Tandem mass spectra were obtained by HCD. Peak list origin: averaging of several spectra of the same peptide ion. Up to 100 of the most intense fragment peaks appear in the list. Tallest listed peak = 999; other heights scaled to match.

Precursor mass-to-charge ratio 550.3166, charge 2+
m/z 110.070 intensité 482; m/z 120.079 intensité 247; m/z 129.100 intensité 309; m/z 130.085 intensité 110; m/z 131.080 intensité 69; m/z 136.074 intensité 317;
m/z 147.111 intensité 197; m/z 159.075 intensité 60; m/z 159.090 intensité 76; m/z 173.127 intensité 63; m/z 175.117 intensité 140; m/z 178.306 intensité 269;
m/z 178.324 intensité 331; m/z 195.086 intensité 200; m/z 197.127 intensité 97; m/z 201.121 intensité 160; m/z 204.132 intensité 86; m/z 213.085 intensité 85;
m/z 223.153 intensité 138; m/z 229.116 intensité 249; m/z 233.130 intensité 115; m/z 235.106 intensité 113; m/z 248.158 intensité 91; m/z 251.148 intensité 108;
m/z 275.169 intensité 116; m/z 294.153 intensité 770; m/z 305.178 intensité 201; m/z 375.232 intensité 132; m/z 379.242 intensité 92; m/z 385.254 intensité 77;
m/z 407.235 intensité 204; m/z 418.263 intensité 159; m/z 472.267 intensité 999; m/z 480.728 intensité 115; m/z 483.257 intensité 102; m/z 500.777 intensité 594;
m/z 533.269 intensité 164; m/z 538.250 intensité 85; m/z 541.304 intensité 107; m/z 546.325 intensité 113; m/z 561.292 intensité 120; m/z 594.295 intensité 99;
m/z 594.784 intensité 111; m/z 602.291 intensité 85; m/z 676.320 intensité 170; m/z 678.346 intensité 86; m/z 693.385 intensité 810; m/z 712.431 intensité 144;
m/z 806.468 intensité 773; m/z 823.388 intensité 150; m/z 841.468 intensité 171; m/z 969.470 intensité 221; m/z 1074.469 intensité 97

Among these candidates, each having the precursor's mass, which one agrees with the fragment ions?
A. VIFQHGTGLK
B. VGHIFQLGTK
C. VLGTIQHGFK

Choice B, VGHIFQLGTK.

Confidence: near certain
Identified fragments: immonium H (110.07), immonium F (120.08), a2 (129.10), y1-NH3 (130.09), int. GT-CO (131.08), y1 (147.11), int. GT (159.08), int. GH (195.09), int. HI-CO (223.15), y2 (248.16), int. HI (251.15), b3 (294.15), y3 (305.18), a4 (379.24), b4 (407.24), y4 (418.26), y8^2 (472.27), y9^2 (500.78), precursor-H2O^2 (541.30), y6 (693.39), y7 (806.47)